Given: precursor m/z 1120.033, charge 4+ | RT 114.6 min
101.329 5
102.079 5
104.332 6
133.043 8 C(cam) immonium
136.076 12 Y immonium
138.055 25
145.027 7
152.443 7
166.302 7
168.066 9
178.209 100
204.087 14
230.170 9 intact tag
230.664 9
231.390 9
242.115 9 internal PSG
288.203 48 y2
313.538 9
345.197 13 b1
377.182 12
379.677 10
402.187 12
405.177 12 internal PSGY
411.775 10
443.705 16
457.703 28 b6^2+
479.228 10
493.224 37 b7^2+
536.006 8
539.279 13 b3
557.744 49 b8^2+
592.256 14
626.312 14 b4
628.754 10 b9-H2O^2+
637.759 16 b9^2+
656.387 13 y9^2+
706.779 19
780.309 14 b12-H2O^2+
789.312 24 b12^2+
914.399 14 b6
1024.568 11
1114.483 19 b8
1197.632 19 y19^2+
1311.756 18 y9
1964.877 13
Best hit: (tmt)-N(deam)GHSC(cam)QAEC(cam)SSELYTEPSGYVSSLEYPK(tmt)PYPPDLR - high, 90%
PTMs: a TMT 6/10/11-plex tag on the N-terminus, deamidation on N1, carbamidomethylation on C5, carbamidomethylation on C9 and a TMT 6/10/11-plex tag on K28; Formula: C190[13C]8H296N46[15N]2O66S2; Matched intensity: 54%; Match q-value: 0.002; Protein match: complement subcomponent C1r (C1R, A0ABI7YST5); Location: 231-265; Precursor neutral mass: 4476.103 Da; Order taken from the database: G2-H3, C5-Q6, S10-E12, L13-E16, P17-Y26, P27-D33, L34-R35

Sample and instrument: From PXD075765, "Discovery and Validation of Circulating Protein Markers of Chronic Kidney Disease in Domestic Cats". Source species: Felis catus. For digestion, trypsin was used. The data come from Orbitrap Fusion Lumos.